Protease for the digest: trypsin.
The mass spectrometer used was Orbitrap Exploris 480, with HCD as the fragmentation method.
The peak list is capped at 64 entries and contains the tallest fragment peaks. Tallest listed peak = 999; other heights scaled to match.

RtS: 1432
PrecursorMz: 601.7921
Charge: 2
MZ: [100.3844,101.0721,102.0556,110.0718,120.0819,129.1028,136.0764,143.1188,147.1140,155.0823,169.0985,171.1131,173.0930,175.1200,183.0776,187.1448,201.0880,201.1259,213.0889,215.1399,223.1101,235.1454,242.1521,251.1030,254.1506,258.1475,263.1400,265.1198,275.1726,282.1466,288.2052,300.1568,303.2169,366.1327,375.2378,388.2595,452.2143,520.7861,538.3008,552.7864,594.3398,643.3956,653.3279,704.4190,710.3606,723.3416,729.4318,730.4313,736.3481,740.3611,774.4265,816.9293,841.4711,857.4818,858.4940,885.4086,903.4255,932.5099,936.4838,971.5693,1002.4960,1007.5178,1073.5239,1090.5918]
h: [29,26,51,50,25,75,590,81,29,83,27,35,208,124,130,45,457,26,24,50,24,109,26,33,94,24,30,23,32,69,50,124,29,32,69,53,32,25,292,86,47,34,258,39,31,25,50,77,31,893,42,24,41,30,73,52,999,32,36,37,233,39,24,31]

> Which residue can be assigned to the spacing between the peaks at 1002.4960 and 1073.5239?
Here the gap is 71.0279, a match for alanine (A) with its residue mass of 71.0371.

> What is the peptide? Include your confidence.
- EAVYSDYSLR, probability 0.99

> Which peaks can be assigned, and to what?
a1 (102.0556), imm Y (136.0764), internal-AV-CO (143.1188), internal-AV (171.1131), a2 (173.0930), y1 (175.1200), b2-H2O (183.0776), b2 (201.0880), internal-SL (201.1259), internal-YS-CO (223.1101), internal-VY-CO (235.1454), internal-YS (251.1030), internal-VY (263.1400), b3-H2O (282.1466), y2 (288.2052), b3 (300.1568), internal-YSD (366.1327), y3 (375.2378), y7(2+) (452.2143), y4 (538.3008), y5 (653.3279), y6-NH3 (723.3416), y6 (740.3611), y7-H2O (885.4086), y7 (903.4255), y8 (1002.4960), y9 (1073.5239)